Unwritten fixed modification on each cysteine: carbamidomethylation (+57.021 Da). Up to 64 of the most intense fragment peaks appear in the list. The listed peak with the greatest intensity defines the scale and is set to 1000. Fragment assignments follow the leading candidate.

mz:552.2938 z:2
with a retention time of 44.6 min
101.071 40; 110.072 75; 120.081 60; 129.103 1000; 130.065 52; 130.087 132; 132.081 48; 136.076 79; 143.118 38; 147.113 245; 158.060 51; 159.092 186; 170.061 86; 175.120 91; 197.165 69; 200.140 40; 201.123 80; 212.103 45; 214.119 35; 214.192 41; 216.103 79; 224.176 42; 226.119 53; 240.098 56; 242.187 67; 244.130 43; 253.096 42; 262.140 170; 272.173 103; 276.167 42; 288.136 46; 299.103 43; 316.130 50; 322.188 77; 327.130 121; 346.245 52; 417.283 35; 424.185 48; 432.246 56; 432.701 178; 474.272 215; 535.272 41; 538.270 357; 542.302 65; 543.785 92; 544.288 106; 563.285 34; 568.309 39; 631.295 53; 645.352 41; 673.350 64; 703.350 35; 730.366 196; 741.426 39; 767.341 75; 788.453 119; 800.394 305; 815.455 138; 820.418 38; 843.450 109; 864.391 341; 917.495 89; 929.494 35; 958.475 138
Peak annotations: 147.11 is y1 +K | 346.25 is y3 +AK | 417.28 is y4 +A | 788.45 is y7 +EEL | 917.50 is y8 +E | 316.13 is b2 +WE | 129.10 is y1-H2O | 130.09 is y1-NH3 | 288.14 is a2 | 159.09 is imm W
Leading candidate: WEEELAAKK (prob. 0.90)
Mods: none
Molecular formula: C50H78N12O16
Theoretical neutral mass: 1102.5659 Da
Precursor mass error: +6.5 ppm
Intensity explained: 29%
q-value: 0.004
Measured neutral mass: 1102.573 Da
Order taken from the database: E3-L5, A7-K8
Probably mixed in: KLPNDPM(ox)FK, charge 2, m/z 553.29; its peaks: 242.19 is b2 | 538.27 is y4 | 568.31 is b5 | 767.34 is y6 | 864.39 is y7

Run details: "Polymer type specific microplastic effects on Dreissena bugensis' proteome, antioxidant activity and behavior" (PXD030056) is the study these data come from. The sample analysed here came from Dreissena rostriformis bugensis. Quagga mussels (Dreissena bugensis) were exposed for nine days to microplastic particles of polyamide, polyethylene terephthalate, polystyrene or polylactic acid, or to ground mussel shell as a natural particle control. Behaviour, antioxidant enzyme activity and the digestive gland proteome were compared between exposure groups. The sample: material: digestive gland. The digestion used trypsin. Instrument: Q Exactive HF-X.